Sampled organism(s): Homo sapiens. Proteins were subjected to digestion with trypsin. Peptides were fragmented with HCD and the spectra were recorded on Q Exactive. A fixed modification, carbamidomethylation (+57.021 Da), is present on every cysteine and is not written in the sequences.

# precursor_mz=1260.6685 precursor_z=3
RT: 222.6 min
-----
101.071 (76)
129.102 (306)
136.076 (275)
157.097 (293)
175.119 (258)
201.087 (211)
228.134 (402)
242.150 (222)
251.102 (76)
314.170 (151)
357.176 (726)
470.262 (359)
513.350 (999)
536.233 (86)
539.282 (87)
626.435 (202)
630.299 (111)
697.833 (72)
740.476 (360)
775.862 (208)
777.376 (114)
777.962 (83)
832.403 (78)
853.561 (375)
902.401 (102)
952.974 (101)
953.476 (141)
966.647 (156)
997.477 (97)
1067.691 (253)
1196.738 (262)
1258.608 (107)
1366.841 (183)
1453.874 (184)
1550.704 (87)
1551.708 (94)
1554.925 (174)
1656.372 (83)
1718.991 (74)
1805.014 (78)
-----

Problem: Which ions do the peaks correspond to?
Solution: 175.119 y1, 513.350 y4, 626.435 y5, 740.476 y6, 853.561 y7, 966.647 y8, 1067.691 y9, 1196.738 y10, 1366.841 y12, 1453.874 y13, 1554.925 y14, 777.962 y14++, 1805.014 y16, 157.097 b1, 228.134 b2, 357.176 b3, 470.262 b4, 902.401 b8, 1258.608 b11, 1550.704 b13, 775.862 b13++, 832.403 b14++, 952.974 b16++, 997.477 b9-H2O, 129.102 a1, 201.087 internal-AE, 242.150 internal-LQ, 251.102 internal-SY, 314.170 internal-AEL, 536.233 internal-KDYE, 101.071 imm. Q, 136.076 imm. Y, 953.476 b16++ 13C, 1551.708 b13 13C

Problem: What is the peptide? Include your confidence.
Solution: (carb)-IAELCANSIKDYELQLASYTSGLETLLNIPIKR
Probability: 0.90
Runners-up: n/a

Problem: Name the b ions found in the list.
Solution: b1, b2, b3, b4, b8, b11, b13, b14 and b16.

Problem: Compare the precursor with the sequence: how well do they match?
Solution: The error is +0.6 ppm, given a calculated m/z of 1260.6678.

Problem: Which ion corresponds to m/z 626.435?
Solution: Assignment for m/z 626.435: y5, i.e. the last 5 residues (IPIKR), charge 1+.